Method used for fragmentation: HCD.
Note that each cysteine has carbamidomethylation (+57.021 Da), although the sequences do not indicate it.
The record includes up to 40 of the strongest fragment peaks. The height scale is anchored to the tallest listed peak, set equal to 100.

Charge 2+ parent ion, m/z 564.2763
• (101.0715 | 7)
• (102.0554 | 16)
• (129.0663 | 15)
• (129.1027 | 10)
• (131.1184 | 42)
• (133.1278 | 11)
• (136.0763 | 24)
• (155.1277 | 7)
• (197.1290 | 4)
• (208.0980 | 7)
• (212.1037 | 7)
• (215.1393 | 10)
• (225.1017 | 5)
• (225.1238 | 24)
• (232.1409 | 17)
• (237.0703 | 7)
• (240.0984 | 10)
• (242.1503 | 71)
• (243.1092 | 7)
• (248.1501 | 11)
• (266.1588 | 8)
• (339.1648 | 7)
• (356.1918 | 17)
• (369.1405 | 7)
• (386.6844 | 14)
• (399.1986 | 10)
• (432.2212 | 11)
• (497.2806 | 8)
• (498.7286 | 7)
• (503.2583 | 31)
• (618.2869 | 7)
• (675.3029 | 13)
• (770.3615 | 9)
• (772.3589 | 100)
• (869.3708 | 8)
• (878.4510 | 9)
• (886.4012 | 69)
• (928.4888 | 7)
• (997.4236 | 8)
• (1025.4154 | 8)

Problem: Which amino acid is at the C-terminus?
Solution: R, that is, arginine.

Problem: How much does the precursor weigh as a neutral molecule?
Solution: Computed: 1126.538 Da. Method: (m/z − 1.00728) × 2.

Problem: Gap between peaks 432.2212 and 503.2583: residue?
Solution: The gap amounts to 71.0371; the matching residue is alanine (A) at residue mass 71.0371.

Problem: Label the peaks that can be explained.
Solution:
ion	m/z
y(2)	232.1409
y(4)	432.2212
y(5)	503.2583
y(6)	618.2869
y(7)	675.3029
y(8)	772.3589
y(8)++	386.6844
y(9)	886.4012
b(2)	242.1503
b(3)	356.1918
y(9)-NH3	869.3708
y(10)-H2O++	498.7286
b(2)-NH3	225.1238
b(3)-NH3	339.1648
internal-NP	212.1037
internal-QN	243.1092
immonium Q	101.0715
immonium E	102.0554

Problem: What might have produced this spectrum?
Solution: LQNPGDAAEGR
Chance of being right: 0.99

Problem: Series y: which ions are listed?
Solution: y2, y4, y5, y6, y7, y8 and y9.

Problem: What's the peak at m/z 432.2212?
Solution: For m/z 432.2212, the assignment is y(4): the last 4 residues (AEGR), charge 1+.

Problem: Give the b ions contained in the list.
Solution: b2 and b3.

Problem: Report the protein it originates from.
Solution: MORF4 family-associated protein 1 (MRFAP1, Q9Y605), residues 82 to 92.